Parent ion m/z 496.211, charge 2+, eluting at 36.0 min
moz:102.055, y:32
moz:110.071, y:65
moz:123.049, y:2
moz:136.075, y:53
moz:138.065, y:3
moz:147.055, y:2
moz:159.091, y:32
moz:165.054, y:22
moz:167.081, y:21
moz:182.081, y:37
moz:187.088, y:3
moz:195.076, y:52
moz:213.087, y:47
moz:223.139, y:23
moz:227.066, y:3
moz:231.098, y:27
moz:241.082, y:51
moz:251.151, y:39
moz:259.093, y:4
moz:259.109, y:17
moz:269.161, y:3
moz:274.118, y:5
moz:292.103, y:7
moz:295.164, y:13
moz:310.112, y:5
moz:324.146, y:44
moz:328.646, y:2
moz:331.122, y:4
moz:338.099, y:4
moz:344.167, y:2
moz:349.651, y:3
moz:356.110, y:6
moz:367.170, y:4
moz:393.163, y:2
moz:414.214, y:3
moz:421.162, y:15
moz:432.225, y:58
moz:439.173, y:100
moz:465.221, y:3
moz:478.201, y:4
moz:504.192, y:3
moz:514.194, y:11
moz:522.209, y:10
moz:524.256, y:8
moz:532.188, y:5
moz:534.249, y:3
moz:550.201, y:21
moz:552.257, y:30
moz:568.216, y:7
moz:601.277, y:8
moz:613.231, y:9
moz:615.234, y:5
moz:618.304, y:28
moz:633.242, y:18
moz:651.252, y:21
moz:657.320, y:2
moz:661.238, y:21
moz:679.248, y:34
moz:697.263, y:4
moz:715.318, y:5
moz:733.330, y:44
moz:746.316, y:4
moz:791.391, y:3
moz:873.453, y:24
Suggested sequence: EEDWHLY (weak, 50%); alternatively EEDWHIY (weak, 50%)
Ion assignments, taking the likeliest candidate: y1 (182.081); y2 (295.164); y3 (432.225); y4 (618.304); y5 (733.330); y5²⁺ (367.170); b2 (259.093); b5 (697.263); y3-H2O (414.214); y5-H2O (715.318); b2-H2O (241.082); b3-H2O (356.110); b5-H2O (679.248); a1 (102.055); a2 (231.098); internal HL (251.151); internal WH (324.146); internal DWH (439.173); internal DWHL (552.257); internal EDWH (568.216); Imm-H (110.071); Imm-Y (136.075); Imm-W (159.091)

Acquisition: Digestion: trypsin.